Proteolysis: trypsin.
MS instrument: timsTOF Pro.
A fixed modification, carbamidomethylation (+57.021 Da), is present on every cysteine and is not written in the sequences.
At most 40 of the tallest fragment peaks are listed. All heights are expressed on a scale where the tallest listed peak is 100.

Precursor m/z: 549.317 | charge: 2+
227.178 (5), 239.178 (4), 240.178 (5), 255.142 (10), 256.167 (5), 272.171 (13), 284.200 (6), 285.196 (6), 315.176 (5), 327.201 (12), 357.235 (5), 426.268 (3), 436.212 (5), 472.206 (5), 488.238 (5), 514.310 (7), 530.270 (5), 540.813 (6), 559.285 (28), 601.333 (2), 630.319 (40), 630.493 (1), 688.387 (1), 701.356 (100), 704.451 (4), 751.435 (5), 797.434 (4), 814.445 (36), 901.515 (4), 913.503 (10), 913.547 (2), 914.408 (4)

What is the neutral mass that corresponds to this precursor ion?
1096.619 Da, which is the difference m/z − 1.00728 multiplied by 2.

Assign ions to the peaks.
272.171: y2 +PR
488.238: y4 +SE
559.285: y5 +A
630.319: y6 +A
701.356: y7 +A
814.445: y8 +L
913.503: y9 +V
284.200: b3 +LAV
255.142: y2-NH3
540.813: prec-NH3 2+
256.167: LAA internal
327.201: LAAA internal

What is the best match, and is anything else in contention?
LAVLAAASEPR
Confidence: 99%
Other contenders: none close